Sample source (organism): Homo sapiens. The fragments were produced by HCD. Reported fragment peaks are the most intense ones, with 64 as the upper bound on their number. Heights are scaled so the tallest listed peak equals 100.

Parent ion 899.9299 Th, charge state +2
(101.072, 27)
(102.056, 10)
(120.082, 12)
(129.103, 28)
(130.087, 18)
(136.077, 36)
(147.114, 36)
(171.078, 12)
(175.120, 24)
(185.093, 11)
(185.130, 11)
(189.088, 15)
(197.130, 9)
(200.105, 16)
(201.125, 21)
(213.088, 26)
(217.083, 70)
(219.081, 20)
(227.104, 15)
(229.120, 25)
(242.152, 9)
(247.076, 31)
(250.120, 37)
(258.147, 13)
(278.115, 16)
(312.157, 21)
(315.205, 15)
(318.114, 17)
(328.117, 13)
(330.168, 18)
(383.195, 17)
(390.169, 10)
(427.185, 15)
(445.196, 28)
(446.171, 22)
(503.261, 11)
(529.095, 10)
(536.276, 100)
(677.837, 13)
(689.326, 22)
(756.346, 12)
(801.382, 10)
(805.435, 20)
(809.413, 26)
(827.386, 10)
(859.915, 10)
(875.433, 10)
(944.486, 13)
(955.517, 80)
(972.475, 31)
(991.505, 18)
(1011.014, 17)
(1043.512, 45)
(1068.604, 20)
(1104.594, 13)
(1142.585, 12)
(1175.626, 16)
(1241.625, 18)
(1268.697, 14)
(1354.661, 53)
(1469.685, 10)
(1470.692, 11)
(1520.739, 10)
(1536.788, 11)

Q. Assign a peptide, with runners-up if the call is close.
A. TDIDPDVAYSSVPYEK
Probability correct: 0.99

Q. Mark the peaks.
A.
ion	m/z
immonium E	102.056
y1-H2O	129.103
y1-NH3	130.087
immonium Y	136.077
y1	147.114
DP-CO internal	185.093
a2	189.088
VP internal	197.130
DI-CO internal	201.125
DP internal	213.088
b2	217.083
DI internal	229.120
y2-H2O	258.147
b3-H2O	312.157
DPD internal	328.117
b3	330.168
PDVA internal	383.195
PYE internal	390.169
b4-H2O	427.185
b4	445.196
y4	536.276
y12++	677.837
b7	756.346
y7	809.413
b8	827.386
y8	972.475
y9	1043.512
y10	1142.585
y12	1354.661
y13	1469.685
y13 isotope	1470.692

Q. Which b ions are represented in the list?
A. b2, b3, b4, b7 and b8.

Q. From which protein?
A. Leukotriene A-4 hydrolase (LTA4H, P09960), residues 371 to 386.